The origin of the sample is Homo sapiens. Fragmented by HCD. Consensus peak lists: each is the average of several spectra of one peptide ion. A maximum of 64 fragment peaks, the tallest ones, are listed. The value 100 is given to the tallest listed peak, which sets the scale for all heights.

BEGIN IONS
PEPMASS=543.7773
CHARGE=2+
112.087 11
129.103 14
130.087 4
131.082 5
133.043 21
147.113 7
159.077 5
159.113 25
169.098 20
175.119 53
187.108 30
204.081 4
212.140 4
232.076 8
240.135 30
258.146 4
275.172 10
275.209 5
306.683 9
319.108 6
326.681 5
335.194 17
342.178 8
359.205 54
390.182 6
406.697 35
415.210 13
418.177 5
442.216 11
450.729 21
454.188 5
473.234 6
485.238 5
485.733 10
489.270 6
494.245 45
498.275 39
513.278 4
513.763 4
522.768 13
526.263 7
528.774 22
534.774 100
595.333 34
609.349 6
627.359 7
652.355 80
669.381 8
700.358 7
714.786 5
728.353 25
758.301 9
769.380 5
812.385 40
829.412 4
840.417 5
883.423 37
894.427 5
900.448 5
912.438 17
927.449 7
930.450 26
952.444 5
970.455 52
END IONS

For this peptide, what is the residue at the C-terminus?
It is arginine (R).

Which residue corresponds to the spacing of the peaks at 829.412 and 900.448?
It works out to 71.036, which fits alanine (A) (residue mass 71.037).

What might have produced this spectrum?
- VSAC(+57.02)GPRPSR	99%

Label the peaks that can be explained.
ion	m/z
imm R-17	112.087
internal SA-28	131.082
imm C(cam)	133.043
internal SA	159.077
a2	159.113
b2-18	169.098
y1	175.119
b2	187.108
internal AC(+57.02)-28	204.081
internal AC(+57.02)	232.076
b3-18	240.135
b3	258.146
y5^2	306.683
internal SAC(+57.02)	319.108
y6-17^2	326.681
y6^2	335.194
y3-17	342.178
y3	359.205
a4	390.182
y7-17^2	406.697
y7^2	415.210
b4	418.177
y8-17^2	442.216
y8^2	450.729
y9-18^2	485.238
y9-17^2	485.733
y9^2	494.245
y4-17	498.275
prec-18^2	534.774
y5-17	595.333
y6-17	652.355
y6	669.381
a7	700.358
b7	728.353
y7-17	812.385
y7	829.412
y8-17	883.423
b9-18	894.427
y8	900.448
b9	912.438
y9-17	970.455

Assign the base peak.
That's prec-18^2 at m/z 534.774, in other words the whole peptide after loss of water.

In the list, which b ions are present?
b2, b3, b4, b7 and b9.